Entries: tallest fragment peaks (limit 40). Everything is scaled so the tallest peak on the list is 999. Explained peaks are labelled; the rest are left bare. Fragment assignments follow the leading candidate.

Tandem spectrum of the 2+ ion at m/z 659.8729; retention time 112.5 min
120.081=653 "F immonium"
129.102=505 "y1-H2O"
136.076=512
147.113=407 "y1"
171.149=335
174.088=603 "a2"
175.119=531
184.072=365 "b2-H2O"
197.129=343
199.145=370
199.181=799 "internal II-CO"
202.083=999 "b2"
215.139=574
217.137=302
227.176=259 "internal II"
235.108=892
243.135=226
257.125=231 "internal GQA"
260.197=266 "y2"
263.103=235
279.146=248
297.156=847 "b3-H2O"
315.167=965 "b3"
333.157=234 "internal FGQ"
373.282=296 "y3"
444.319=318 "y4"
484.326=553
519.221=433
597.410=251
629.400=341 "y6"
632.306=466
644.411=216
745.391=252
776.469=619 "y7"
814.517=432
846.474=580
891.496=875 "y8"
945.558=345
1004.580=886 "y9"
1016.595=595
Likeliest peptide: NSIIDFGQALLK
Reliability: 99%
Other candidates: none in contention
Mods: none
Elemental formula: C60H99N15O18
Error: +1.5 ppm
Intensity explained: 55%
Bonds covered: 9 of 11
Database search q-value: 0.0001
Protein's organism: Fusobacterium nucleatum
Measured neutral mass: 1317.731 Da
Order not fixed by the main ion series: N1-S2, G7-Q8
Looks chimeric with: DFNETDEIAMGIEIVKR (3+), giving y1 at 175.12, b2 at 263.10, y5 at 644.41, y7 at 814.52, y8 at 945.56, y9 at 1016.60

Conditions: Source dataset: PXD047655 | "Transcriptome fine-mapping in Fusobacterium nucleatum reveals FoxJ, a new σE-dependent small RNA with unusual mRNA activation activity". Species: Fusobacterium nucleatum subsp. nucleatum ATCC 23726. Experimental condition: strain: ATCC 23726; material: cells; genome: NZ_CP028109.1. The digesting enzyme was trypsin. Spectra were acquired by HCD fragmentation; the instrument was Orbitrap Fusion.